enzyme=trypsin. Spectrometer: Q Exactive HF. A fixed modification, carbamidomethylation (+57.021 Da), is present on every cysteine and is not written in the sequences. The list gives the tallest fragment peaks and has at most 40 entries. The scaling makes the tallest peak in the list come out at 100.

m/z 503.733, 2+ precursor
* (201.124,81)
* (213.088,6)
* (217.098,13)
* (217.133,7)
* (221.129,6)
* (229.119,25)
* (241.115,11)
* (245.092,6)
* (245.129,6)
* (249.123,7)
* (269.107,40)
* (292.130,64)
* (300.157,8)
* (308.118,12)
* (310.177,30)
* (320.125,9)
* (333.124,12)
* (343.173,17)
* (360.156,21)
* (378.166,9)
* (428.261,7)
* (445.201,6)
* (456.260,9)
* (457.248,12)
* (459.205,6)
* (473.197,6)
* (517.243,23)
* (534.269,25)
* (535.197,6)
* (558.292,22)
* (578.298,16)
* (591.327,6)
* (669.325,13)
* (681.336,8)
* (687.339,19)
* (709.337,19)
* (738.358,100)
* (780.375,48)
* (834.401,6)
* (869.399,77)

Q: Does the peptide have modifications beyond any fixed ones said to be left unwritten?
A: The answer is no.

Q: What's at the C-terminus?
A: Arginine, symbol R.

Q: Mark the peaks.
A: [(534.269, "y4"), (681.336, "y5 +F"), (738.358, "y6 +G"), (869.399, "y7 +M"), (269.107, "b2 +HM"), (473.197, "b4 +GF"), (517.243, "y4-NH3"), (308.118, "b3-H2O"), (241.115, "a2"), (445.201, "a4"), (360.156, "int PFD")]

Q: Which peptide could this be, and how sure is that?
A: HMGFPFDR [secure]

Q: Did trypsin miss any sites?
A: There are none.

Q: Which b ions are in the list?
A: b2 and b4.

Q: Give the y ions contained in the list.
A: y4, y5, y6 and y7.